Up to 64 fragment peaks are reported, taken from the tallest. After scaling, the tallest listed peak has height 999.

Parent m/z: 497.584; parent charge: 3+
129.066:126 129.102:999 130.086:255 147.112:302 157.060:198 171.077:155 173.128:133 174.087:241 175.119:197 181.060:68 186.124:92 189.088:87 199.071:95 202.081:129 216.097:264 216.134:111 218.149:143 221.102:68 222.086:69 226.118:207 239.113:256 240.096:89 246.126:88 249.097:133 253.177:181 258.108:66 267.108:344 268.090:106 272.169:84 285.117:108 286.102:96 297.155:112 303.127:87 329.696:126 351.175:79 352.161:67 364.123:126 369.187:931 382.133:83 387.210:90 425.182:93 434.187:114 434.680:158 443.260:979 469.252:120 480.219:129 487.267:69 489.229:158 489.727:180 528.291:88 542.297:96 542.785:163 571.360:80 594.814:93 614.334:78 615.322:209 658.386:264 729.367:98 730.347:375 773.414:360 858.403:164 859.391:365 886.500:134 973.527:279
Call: NSTSQSLDSKPQAK (confidence 0.99)
Modified residues: none | Theoretical neutral mass: 1489.7372 Da | Cleavages seen: 10 of 13 | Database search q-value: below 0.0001 | Protein match: RIMS-binding protein 3 (Rimbp3, Q3V0F0) | Residues: 753-766 | Order not fixed by the main ion series: N1-S2, S4-Q5, P11-Q12
Labelled peaks:
- y1-18, 129.102
- y4, 443.260
- y7, 773.414
- y1, 147.112
- y9, 973.527
- y6, 658.386
- y1-17, 130.086
- a2, 174.087
- y10-17^2, 542.785
- y2, 218.149
- y8, 886.500
- b2, 202.081
- y6^2, 329.696
- int PQA, 297.155
- b3-18, 285.117
- b3-17, 286.102
- y11^2, 594.814
- y7^2, 387.210
- b3, 303.127
- y5, 571.360
- y9^2, 487.267

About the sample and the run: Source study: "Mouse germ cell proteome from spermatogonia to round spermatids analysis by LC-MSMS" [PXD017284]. Taxon: Mus musculus. Conditions of this sample: material: male germ cells; time: round spermatids; fraction: fraction 1. Digestion: trypsin. Tandem mass spectra were obtained on Q Exactive HF by means of HCD fragmentation.